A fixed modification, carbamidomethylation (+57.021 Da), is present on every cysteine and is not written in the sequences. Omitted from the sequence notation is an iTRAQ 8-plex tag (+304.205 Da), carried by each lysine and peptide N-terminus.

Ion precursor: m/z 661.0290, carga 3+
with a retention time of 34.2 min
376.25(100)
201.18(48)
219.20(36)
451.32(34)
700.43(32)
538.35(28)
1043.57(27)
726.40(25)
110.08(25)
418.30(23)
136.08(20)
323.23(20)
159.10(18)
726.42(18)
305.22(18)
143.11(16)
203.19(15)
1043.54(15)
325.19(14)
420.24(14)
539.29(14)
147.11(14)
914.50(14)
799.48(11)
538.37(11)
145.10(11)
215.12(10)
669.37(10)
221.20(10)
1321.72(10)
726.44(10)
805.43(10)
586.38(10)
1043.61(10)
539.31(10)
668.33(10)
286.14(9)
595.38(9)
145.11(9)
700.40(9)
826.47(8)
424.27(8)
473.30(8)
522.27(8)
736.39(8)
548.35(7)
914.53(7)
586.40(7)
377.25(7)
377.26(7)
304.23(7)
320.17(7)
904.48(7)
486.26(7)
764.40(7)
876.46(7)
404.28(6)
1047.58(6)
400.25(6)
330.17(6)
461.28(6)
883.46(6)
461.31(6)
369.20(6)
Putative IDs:
- APINVDELVGMSK (prob. 99%)
PTMs: only the fixed ones
Molecular formula: C73[13C]14H149N21[15N]2O26S
Error: -26.4 ppm
Explained intensity: 33%
Cleavages seen: 9 of 12
Neutral mass: 1980.065 Da
Fragment annotation:
y1	451.32
y2	538.35
y4	726.42
b1	376.25
b2	473.30
b3	586.40
b4	700.43
b6	914.53
b7	1043.57
y6-NH3++	461.28
internal PIN	325.19
internal PINVD	539.29
internal PINVDE	668.33

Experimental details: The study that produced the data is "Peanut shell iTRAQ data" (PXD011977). Source species: Arachis hypogaea. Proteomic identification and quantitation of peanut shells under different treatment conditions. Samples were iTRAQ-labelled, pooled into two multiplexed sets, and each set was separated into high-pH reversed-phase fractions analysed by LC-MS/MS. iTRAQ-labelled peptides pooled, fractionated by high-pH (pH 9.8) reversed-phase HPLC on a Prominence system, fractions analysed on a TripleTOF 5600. Conditions of this sample: run type: fraction series; material: shell; extract: high-pH reversed-phase peptide fraction; itraq channels: mixed treatment conditions. enzyme=trypsin. Instrument of acquisition: TripleTOF 5600.